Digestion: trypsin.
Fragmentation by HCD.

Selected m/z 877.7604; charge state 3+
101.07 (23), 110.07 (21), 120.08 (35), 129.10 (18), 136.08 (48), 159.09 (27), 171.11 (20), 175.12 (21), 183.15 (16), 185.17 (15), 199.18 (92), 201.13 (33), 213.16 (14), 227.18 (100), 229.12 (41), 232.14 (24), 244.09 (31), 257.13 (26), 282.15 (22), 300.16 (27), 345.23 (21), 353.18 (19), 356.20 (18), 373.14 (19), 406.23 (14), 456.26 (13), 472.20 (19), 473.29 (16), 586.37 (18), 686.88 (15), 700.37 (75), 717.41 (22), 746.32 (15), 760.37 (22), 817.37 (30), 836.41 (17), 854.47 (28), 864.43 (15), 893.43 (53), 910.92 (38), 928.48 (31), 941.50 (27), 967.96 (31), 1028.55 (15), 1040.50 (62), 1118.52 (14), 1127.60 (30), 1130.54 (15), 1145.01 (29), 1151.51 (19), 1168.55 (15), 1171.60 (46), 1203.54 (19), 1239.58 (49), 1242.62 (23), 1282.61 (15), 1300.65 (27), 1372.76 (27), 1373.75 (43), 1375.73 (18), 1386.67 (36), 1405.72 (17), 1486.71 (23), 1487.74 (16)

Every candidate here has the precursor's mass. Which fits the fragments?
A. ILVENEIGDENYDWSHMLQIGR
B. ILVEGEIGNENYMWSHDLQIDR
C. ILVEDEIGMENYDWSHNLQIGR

Answer: A, ILVENEIGDENYDWSHMLQIGR.

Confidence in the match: 0.99
Assigned peaks: 101.07: imm Q, 110.07: imm H, 136.08: imm Y, 159.09: imm W, 175.12: y1, 199.18: a2, 227.18: b2, 232.14: y2, 282.15: internal EIG-H2O, 300.16: internal EIG, 345.23: y3, 373.14: internal ENE, 456.26: y4-NH3, 472.20: internal VENE, 473.29: y4, 586.37: y5, 717.41: y6, 760.37: y12++, 854.47: y7, 910.92: y15++, 941.50: y8, 1127.60: y9, 1145.01: y19-NH3++, 1242.62: y10